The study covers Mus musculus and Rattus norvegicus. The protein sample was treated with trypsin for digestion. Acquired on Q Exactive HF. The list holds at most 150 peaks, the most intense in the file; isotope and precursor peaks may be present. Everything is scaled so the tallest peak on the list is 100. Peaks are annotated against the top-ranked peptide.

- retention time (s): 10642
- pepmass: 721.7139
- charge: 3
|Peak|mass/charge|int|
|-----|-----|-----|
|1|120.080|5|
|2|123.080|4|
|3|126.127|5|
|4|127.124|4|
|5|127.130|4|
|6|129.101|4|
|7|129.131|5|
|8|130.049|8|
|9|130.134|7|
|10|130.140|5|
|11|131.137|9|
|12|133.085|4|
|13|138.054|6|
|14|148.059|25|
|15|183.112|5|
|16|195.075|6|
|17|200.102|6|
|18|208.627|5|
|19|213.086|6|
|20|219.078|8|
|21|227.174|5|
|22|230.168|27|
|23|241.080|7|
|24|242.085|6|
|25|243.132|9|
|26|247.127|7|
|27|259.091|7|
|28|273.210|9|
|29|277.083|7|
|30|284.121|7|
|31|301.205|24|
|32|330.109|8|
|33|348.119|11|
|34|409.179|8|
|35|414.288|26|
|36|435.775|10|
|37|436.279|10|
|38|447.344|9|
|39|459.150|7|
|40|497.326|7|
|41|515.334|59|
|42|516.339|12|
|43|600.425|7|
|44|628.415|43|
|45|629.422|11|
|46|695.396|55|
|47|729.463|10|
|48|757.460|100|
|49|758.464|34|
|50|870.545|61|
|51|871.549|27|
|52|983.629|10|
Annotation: 148.059 y1 +E | 247.127 y2 +V | 301.205 b1 +[+229.1629]-A | 414.288 b2 +L | 515.334 b3 +T | 628.415 b4 +L | 757.460 b5 +E | 870.545 b6 +L | 983.629 b7 +L | 130.049 y1-H2O | 497.326 b3-H2O | 273.210 a1 | 600.425 a4 | 729.463 a5 | 200.102 QA internal | 219.078 AM[+15.9949] internal | 227.174 LL internal | 241.080 EE-H2O internal | 243.132 LE internal | 259.091 EE internal | 277.083 M[+15.9949]E internal | 330.109 AM[+15.9949]E-H2O internal | 348.119 AM[+15.9949]E internal | 230.168 whole tag | 126.127 reporter ion | 127.124 reporter ion | 127.130 reporter ion | 129.131 reporter ion | 130.134 reporter ion | 130.140 reporter ion | 131.137 reporter ion | 516.339 b3 isotope | 629.422 b4 isotope | 758.464 b5 isotope | 871.549 b6 isotope
Top hit: [+229.1629]-ALTLELLEETVQAM[+15.9949]EVE (near certain)
Chemical formula: C91[13C]4H160N19[15N]O34S | Monoisotopic mass: 2162.1231 Da | Precursor error: -1.5 ppm | Cleavages seen: 9 of 16 | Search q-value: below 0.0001 | From protein: Proteasome subunit beta type-10 (Psmb10, Q4KM35) | Residues whose order the peaks leave open: E8-E15